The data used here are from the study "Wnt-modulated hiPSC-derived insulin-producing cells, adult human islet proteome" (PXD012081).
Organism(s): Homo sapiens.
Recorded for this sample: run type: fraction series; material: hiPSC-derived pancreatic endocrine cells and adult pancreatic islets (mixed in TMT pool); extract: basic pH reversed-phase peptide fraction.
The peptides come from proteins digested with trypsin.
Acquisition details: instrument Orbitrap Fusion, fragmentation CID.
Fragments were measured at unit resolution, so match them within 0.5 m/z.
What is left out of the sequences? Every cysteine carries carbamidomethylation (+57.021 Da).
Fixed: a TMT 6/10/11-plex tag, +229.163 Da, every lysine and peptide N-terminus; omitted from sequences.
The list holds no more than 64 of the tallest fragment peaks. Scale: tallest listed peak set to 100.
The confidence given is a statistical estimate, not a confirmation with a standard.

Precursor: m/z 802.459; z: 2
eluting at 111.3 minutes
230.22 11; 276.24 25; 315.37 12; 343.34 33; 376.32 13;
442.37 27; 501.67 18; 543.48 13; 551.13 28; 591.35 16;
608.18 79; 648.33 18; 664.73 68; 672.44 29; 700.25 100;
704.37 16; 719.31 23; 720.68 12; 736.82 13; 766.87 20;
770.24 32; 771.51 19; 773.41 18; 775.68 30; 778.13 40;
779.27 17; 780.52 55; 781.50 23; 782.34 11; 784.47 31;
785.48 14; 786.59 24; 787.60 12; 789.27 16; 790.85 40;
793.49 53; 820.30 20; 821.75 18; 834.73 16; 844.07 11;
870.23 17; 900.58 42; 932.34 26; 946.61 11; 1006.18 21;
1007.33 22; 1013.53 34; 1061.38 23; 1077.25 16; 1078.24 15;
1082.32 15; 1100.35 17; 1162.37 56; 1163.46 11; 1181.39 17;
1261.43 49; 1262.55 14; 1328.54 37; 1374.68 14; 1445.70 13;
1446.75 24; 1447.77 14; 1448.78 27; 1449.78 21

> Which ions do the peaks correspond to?
276.24 -> y2 +TR | 591.35 -> y5 +SVE | 704.37 -> y6 +L | 932.34 -> y8 +EV | 1061.38 -> y9 +E | 1162.37 -> y10 +T | 1261.43 -> y11 +V | 343.34 -> b1 +L | 442.37 -> b2 +V | 543.48 -> b3 +T | 672.44 -> b4 +E | 900.58 -> b6 +EV | 1013.53 -> b7 +L | 1328.54 -> b10 +SVE | 315.37 -> a1 | 773.41 -> a5 | 793.49 -> p-H2O++ | 1163.46 -> y10 isotope | 1262.55 -> y11 isotope

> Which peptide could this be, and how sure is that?
1. LVTEEVLSVETR [99%]

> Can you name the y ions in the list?
y2, y5, y6, y8, y9, y10 and y11.

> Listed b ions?
b1, b2, b3, b4, b6, b7 and b10.

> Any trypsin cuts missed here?
The peptide contains none.

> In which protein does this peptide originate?
Zinc finger protein 131 (ZNF131, P52739), residues 449 to 460.